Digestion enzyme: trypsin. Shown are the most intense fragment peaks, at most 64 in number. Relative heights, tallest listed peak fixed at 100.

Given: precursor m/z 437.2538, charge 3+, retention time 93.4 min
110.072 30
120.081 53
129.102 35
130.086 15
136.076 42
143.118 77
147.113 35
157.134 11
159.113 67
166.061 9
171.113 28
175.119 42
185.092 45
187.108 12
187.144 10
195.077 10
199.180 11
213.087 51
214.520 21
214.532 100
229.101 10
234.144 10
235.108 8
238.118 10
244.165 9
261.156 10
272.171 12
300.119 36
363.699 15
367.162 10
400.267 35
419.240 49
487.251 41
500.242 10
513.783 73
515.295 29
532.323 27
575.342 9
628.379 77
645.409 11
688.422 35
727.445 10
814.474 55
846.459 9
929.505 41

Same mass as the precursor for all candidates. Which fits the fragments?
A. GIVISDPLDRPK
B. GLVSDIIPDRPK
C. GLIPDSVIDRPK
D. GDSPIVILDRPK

Option C.

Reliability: high
Ion assignments: 129.102: y(1)-H2O; 130.086: y(1)-NH3; 143.118: a(2); 147.113: y(1); 171.113: b(2); 244.165: y(2); 300.119: int. PDS; 400.267: y(3); 513.783: y(9)^2; 515.295: y(4); 628.379: y(5); 727.445: y(6); 814.474: y(7); 929.505: y(8)